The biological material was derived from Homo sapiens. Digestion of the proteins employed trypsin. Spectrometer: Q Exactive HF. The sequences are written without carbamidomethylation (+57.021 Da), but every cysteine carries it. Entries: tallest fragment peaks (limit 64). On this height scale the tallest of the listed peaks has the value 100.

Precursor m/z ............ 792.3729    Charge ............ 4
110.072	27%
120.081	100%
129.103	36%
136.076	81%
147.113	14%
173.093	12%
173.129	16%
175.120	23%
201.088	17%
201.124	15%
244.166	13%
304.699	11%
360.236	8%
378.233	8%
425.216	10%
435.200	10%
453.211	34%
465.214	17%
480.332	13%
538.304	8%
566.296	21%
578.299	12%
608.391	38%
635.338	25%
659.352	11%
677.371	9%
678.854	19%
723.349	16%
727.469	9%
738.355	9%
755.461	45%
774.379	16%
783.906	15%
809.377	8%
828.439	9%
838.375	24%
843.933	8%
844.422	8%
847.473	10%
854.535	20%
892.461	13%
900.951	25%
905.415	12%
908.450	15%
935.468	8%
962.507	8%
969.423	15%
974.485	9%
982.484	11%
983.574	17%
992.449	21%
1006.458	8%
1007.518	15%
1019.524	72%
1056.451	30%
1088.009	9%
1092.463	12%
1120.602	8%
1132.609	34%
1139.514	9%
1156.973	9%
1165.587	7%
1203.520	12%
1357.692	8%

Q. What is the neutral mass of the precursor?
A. Take the m/z, subtract 1.00728, multiply what remains by 4, and you get 3165.462 Da.

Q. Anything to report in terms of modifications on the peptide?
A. Yes. Mods: oxidation on M23.

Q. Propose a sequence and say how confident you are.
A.
- RPIIQFVESGDDKNSNYFSMDSM(ox)EGKR - confident, 99%

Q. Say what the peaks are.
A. F immonium 120.081, Y immonium 136.076, y1 175.120, b5²⁺ 304.699, y3 360.236, b6²⁺ 378.233, b4 480.332, b5 608.391, y6-CH4SO 659.352, y6 723.349, a6 727.469, b6 755.461, y7-CH4SO 774.379, y7 838.375, b15²⁺ 843.933, b7 854.535, b16²⁺ 900.951, y15²⁺ 905.415, y8 969.423, b17²⁺ 982.484, b8 983.574, y9-CH4SO 992.449, y9 1056.451, y19²⁺ 1092.463, y20²⁺ 1156.973, y10 1203.520, b12 1357.692

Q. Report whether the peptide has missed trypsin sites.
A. 2 (after K13 and K26).

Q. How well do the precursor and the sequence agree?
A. The calculated value is m/z 792.3697, and the resulting error is +4.1 ppm.